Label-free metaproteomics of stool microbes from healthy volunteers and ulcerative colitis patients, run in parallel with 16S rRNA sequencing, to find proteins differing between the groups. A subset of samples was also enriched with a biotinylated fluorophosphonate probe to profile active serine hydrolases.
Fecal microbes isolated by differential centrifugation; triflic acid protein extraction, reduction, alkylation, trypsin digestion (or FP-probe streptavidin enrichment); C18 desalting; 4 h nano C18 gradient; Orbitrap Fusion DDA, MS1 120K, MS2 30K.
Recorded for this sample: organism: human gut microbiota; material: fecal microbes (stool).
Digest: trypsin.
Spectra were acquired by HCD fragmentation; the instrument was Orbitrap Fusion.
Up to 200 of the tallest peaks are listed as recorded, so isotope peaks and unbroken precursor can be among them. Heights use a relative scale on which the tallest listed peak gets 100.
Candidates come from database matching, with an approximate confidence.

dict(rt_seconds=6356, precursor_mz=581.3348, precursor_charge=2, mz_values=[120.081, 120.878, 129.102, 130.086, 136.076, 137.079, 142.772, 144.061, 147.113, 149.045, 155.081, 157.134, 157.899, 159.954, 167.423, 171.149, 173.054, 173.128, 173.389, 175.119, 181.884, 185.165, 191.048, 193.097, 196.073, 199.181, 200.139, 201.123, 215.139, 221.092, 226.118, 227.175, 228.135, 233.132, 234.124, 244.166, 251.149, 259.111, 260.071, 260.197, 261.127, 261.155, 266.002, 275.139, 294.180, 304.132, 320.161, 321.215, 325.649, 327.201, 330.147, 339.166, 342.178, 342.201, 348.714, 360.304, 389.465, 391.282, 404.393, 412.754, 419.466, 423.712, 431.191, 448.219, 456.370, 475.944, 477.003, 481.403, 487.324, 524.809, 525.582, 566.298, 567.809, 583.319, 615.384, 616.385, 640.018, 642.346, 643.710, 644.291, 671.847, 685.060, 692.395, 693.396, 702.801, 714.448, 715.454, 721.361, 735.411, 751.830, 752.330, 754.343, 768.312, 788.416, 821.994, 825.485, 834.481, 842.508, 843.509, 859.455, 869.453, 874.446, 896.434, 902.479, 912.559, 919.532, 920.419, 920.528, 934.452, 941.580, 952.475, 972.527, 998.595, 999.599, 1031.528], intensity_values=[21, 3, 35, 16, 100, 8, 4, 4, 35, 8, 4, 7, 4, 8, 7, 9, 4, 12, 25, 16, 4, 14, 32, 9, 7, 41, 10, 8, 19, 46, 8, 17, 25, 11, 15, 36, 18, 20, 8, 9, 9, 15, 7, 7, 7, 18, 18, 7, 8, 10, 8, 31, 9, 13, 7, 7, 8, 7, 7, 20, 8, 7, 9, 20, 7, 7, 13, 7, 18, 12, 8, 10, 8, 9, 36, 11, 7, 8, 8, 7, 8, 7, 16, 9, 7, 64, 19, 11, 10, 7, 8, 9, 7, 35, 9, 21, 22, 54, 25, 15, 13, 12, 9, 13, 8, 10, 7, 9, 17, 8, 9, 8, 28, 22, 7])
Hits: {"YGVQVQNLLK": "secure, 99%"}
PTMs: none; Molecular formula: C53H88N14O15; Calculated monoisotopic mass: 1160.6554 Da; Precursor mass error: -0.3 ppm; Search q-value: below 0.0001; Precursor neutral mass: 1160.655 Da
Marked peaks:
m/z 129.102: y1-H2O
m/z 130.086: y1-NH3
m/z 136.076: imm(Y)
m/z 137.079: imm(Y) iso1
m/z 147.113: y1
m/z 193.097: a2
m/z 221.092: b2
m/z 260.197: y2
m/z 320.161: b3
m/z 327.201: internal VQV
m/z 342.178: internal VQN
m/z 431.191: b4-NH3
m/z 448.219: b4
m/z 487.324: y4
m/z 615.384: y5
m/z 616.385: y5 iso1
m/z 714.448: y6
m/z 715.454: y6 iso1
m/z 825.485: y7-NH3
m/z 842.508: y7
m/z 843.509: y7 iso1
m/z 902.479: b8
m/z 941.580: y8
m/z 998.595: y9
m/z 999.599: y9 iso1